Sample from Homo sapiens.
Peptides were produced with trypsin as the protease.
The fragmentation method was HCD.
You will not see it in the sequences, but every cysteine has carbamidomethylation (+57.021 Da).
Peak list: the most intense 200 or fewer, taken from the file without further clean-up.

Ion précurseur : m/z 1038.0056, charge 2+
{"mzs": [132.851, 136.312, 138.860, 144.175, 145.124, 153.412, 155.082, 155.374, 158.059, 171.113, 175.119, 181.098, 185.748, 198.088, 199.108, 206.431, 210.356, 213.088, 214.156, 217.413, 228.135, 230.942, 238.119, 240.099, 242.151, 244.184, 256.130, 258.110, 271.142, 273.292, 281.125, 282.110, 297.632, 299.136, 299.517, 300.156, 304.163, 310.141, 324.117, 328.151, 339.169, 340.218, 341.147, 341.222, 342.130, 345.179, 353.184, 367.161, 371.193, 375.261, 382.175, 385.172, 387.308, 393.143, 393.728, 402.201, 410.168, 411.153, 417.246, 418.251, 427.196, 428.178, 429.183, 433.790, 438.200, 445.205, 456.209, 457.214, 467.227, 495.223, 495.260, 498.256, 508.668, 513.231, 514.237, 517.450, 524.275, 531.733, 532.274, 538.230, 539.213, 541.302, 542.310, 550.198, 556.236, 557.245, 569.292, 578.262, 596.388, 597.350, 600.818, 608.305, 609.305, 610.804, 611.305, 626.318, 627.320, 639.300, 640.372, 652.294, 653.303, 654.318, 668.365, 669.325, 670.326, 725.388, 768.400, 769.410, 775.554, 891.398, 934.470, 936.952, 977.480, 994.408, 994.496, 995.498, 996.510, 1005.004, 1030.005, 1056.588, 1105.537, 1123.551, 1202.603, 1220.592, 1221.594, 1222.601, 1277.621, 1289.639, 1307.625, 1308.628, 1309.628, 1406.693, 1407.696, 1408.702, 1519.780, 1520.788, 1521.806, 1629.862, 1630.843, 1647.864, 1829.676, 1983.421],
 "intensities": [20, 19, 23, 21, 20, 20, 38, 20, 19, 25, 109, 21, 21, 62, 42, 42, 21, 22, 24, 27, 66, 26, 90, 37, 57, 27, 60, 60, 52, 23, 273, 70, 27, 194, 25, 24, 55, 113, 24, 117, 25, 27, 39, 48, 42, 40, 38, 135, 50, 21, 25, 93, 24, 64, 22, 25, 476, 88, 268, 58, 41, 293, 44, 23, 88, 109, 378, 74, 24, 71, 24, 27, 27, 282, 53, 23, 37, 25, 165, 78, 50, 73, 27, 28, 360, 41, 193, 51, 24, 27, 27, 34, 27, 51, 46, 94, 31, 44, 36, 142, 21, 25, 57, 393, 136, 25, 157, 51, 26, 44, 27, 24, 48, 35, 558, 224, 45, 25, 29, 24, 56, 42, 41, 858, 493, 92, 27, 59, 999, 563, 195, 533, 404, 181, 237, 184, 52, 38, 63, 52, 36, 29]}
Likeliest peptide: (carb)-GPTEQLVSPEPEVHDIER (confident)
Modifications: carbamylation on the N-terminus
Molecular formula: C88H139N25O33
Calculated mass: 2073.9967 Da
Protein match: Protein phosphatase 1A (PPM1A, P35813)
Position in protein: 209-226
Taxon: Homo sapiens
Precursor neutral mass: 2073.997 Da
Order not fixed by the main ion series: G1-P2, P11-E12
Assigned peaks: 1307.63 -> b12; 1220.59 -> y10; 1308.63 -> b12+i; 994.50 -> y8; 1406.69 -> b13; 1221.59 -> y10+i; 410.17 -> b4-18; 1407.70 -> b13+i; 669.33 -> b6; 456.21 -> int. PTEQ; 556.24 -> b5; 428.18 -> b4; 281.13 -> b3-18; 417.25 -> y3; 1519.78 -> y13; 995.50 -> y8+i; 1309.63 -> b12+2i; 299.14 -> b3; 569.29 -> int. PTEQL; 1520.79 -> y13+i; 1408.70 -> b13+2i; 532.27 -> y4; 768.40 -> b7; 652.29 -> b6-17; 670.33 -> b6+i; 328.15 -> int. PTE; 310.14 -> int. PTE-18; 175.12 -> y1; 1222.60 -> y10+2i; 538.23 -> b5-18; 457.21 -> int. PTEQ+i; 495.22 -> int. HDIE; 1630.84 -> y14-17; 198.09 -> b2; 258.11 -> int. EQ; 1289.64 -> y11-18; 418.25 -> y3+i; 668.37 -> int. PTEQLV; 242.15 -> int. QL; 1105.54 -> y9-18; 304.16 -> y2; 271.14 -> a3; 1647.86 -> y14; 769.41 -> b7+i; 610.80 -> y10^2; 578.26 -> int. PEVHD; 539.21 -> b5-17; 371.19 -> int. EQL; 341.22 -> int. QLV; 977.48 -> y8-17; 611.31 -> y10^2+i; 996.51 -> y8+2i; 429.18 -> b4+i; 1123.55 -> y9; 199.11 -> int. PT; 1202.60 -> y10-18; 353.18 -> int. EQL-18; 240.10 -> int. EQ-18; 934.47 -> b9-18; 654.32 -> y11^2; 171.11 -> int. PT-28; 214.16 -> int. QL-28; 653.30 -> b6-17+i; 181.10 -> int. PT-18